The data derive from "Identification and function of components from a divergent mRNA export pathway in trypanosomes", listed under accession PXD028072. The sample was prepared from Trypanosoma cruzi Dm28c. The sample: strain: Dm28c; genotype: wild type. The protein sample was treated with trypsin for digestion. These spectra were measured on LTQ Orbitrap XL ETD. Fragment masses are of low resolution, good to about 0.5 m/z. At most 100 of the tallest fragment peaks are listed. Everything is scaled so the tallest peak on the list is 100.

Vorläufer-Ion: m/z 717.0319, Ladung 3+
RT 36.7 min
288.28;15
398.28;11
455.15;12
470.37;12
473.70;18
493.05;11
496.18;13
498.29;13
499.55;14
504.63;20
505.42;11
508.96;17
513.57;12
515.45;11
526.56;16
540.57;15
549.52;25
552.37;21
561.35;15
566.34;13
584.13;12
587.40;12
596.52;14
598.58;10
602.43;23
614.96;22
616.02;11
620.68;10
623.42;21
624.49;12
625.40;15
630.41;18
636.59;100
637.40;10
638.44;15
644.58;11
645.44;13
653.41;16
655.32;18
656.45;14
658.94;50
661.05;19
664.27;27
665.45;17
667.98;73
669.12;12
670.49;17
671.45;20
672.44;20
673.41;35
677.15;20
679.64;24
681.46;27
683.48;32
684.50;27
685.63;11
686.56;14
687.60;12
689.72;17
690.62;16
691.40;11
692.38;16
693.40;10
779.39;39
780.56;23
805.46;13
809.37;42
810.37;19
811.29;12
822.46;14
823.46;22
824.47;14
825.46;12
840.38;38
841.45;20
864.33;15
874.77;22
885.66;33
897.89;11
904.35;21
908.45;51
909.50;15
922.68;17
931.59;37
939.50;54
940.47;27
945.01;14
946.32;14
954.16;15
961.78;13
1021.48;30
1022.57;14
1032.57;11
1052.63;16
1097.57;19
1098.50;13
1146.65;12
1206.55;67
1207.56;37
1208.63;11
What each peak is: 398.28 y4 | 625.40 y6 | 840.38 y8 | 939.50 y9 | 1052.63 y10 | 677.15 y14(2+) | 885.66 y18(2+) | 954.16 y19(2+) | 636.59 y19(3+) | 584.13 b5 | 683.48 b6 | 1097.57 b11 | 549.52 b11(2+) | 779.39 b7-18 | 655.32 b13(2+) or a6 | 945.01 b18(2+) or y19-18(2+) | 780.56 b7-18 iso1 | 841.45 y8 iso1 | 940.47 y9 iso1 | 1098.50 b11 iso1
Suggested sequence: LEHGM[Oxidation]VNASAAIVQSNLHGGK
Assignment confidence: firm
Formula: C90H149N29O30S | Monoisotopic mass: 2148.0746 Da | Error: -0.3 ppm | Explained intensity: 26% | Bond coverage: 10 of 20 | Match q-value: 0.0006 | Organism: Trypanosoma cruzi | Observed mass: 2148.074 Da | Order taken from the database: L1-E2, G4-M5, A8-A11, Q14-S15, N16-L17, H18-K21